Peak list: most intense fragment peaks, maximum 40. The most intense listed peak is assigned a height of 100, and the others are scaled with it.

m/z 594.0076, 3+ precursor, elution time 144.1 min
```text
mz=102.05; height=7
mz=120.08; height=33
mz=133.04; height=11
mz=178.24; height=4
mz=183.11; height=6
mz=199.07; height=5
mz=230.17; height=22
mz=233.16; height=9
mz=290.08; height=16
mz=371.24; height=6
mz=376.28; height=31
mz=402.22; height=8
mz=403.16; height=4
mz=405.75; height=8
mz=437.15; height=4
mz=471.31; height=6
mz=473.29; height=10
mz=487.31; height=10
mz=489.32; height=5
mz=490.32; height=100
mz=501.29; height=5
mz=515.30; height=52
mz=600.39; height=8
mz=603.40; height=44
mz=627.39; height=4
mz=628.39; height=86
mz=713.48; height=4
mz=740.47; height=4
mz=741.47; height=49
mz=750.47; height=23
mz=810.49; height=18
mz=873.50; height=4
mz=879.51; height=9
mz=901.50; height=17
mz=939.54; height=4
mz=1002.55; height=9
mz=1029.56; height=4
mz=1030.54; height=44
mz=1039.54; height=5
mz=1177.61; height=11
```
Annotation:
376.28: y1
490.32: y2
603.40: y3
750.47: y4
879.51: y5
1039.54: y6
402.22: b2
515.30: b3
628.39: b4
741.47: b5
901.50: b6
1030.54: b7
1177.61: b8
473.29: y2-NH3
487.31: a3
600.39: a4
713.48: a5
873.50: a6
1002.55: a7
290.08: int. C[Carbamidomethyl]E
403.16: int. LC[Carbamidomethyl]E
437.15: int. C[Carbamidomethyl]EF
102.05: immonium E
120.08: immonium F
133.04: immonium C(cam)
230.17: cleaved tag
Putative IDs: {"[TMT6plex]-DGIILC[Carbamidomethyl]EFINK[TMT6plex]": "almost certain"}
Mods: a TMT 6/10/11-plex tag on the N-terminus, carbamidomethylation on C6 and a TMT 6/10/11-plex tag on K11
Precursor mass error: +0.2 ppm
Matched intensity: 87%
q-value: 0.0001
From protein: Calponin (CNN1, A0ABI7ZW27)
Protein positions: 79-89
Taxon: Felis catus

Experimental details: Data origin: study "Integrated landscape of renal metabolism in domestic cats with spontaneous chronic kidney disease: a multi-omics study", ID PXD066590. Taxonomy: Felis catus. Recorded for this sample: material: kidney medulla. Digestion: trypsin. Tandem mass spectra were obtained on Orbitrap Fusion Lumos.